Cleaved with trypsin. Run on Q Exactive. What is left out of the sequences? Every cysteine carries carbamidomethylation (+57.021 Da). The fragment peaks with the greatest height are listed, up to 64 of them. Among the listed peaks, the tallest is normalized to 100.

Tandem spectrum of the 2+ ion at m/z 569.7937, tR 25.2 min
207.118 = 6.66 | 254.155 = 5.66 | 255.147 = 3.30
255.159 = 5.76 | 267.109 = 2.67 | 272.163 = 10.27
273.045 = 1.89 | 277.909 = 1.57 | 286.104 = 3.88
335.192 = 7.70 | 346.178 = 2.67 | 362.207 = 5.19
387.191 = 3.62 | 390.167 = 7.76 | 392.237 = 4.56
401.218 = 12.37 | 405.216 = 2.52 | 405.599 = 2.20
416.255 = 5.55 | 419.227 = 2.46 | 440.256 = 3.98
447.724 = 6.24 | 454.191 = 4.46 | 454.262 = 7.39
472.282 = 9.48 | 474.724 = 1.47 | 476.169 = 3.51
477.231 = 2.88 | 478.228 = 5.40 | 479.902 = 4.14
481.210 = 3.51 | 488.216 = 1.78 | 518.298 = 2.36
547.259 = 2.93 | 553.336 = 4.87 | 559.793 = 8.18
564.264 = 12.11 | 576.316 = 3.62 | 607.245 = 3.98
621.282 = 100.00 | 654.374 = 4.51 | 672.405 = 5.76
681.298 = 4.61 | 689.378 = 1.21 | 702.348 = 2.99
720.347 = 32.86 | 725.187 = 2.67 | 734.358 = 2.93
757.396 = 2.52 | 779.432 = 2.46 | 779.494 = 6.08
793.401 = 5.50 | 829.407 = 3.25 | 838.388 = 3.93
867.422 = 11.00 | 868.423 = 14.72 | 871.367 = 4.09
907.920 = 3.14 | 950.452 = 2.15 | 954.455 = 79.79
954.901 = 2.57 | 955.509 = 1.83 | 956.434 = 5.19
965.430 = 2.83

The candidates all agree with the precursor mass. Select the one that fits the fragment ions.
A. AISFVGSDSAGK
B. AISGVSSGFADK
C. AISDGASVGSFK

Option: A; peptide: AISFVGSDSAGK. Matched b and y ions per candidate: 10 for A, 3 for B and 4 for C.

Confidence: firm
Identified fragments:
m/z 621.28: y7
m/z 954.46: y10
m/z 720.35: y8
m/z 401.22: b4-H2O
m/z 564.26: y6
m/z 867.42: y9
m/z 272.16: b3
m/z 254.16: b3-H2O
m/z 362.21: y4
m/z 702.35: y8-H2O
m/z 477.23: y5
m/z 419.23: b4
m/z 518.30: b5